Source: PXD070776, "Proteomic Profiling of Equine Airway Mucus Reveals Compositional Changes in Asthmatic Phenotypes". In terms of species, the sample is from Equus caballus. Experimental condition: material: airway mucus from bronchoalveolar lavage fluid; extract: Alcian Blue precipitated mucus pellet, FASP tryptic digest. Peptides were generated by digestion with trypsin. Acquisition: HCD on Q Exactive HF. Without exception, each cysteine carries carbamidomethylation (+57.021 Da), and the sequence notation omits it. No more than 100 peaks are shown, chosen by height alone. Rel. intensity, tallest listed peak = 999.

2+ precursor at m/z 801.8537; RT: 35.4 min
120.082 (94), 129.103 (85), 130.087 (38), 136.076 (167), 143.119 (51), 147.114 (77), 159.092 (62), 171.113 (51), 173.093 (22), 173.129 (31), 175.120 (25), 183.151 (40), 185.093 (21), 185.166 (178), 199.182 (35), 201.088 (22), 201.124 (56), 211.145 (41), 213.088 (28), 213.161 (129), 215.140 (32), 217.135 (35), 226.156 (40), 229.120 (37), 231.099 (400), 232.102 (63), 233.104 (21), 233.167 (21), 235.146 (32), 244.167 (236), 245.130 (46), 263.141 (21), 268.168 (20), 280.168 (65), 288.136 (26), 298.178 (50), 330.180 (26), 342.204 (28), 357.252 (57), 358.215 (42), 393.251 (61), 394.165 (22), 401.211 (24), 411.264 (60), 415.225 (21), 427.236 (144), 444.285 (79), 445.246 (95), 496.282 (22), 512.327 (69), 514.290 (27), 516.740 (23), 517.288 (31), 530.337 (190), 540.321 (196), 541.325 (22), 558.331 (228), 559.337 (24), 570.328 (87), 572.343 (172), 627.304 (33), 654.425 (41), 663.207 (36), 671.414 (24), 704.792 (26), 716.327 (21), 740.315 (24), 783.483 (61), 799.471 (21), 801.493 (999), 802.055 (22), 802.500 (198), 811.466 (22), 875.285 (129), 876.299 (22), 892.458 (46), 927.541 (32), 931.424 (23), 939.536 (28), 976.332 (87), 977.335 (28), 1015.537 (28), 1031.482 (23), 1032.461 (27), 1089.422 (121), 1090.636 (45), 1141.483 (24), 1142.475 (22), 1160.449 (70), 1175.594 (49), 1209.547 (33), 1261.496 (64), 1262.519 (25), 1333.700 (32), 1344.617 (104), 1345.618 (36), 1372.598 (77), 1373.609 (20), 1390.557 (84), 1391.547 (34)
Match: IVETALTPDSCYPD + a sodium ion in place of a proton (+21.982 Da) (site open)
Conf.: probable, 90%
Observed mass: 1601.693 Da
Peak annotations: 231.099 y2, 185.166 a2, 136.076 Imm-Y, 213.161 b2, 875.285 y7, 1089.422 y9, 1344.617 a12, 976.332 y8, 1390.557 y12, 1372.598 b12, 1160.449 y10, 1261.496 y11, 232.102 y2 M+1, 1345.618 a12 M+1, 1209.547 b11, 977.335 y8 M+1, 342.204 b3, 213.088 y2-H2O, 514.290 b5, 1031.482 b10-H2O, 496.282 b5-H2O, 394.165 y3, 233.104 y2 M+2, 1373.609 b12 M+1